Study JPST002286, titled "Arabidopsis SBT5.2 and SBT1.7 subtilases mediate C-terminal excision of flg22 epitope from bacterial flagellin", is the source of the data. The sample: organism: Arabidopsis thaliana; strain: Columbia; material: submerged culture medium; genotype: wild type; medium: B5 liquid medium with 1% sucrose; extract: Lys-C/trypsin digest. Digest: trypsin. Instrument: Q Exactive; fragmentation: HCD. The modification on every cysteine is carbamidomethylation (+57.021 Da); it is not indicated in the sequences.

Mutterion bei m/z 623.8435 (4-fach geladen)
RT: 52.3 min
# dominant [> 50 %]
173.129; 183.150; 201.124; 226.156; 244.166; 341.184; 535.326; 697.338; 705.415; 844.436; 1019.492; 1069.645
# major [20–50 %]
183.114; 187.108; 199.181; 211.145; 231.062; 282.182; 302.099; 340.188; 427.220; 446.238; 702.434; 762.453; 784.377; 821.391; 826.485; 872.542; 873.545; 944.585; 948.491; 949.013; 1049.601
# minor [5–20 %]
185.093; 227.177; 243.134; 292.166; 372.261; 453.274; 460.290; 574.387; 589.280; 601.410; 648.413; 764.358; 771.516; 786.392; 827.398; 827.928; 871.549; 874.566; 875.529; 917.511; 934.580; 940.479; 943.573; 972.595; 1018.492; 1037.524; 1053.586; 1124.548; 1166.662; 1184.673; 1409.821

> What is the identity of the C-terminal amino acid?
The residue is lysine (K).

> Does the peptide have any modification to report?
Negative.

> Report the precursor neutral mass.
The expression (m/z − 1.00728) × 4 evaluates to 2491.345 Da.

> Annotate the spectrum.
173.129 [a2], 183.114 [b2-H2O], 201.124 [b2], 226.156 [y2-H2O], 244.166 [y2], 282.182 [b3-H2O], 340.188 [PIE internal], 341.184 [DPK internal], 372.261 [y3], 427.220 [SPIE internal], 453.274 [PIEL internal], 535.326 [y4], 648.413 [y5], 697.338 [PIELED internal], 705.415 [y12^2], 762.453 [y6], 875.529 [y7], 972.595 [y8], 1053.586 [y18^2], 1069.645 [y9], 1166.662 [y10-H2O], 1184.673 [y10], 1409.821 [y12]

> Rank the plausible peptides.
VTVSPIELEDPKDPPLNLYKPK
Confidence in the match: 90%

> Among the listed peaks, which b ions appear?
b2.

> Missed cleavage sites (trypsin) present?
Uncut after K12; total 1.

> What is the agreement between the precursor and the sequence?
-5.0 ppm, based on a calculated m/z of 623.8466.

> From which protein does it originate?
Ferredoxin--NADP reductase, root isozyme 2, chloroplastic (RFNR2, Q9S9P8, Arabidopsis thaliana), residues 76 to 97; it is shared, with other genes numbering 2.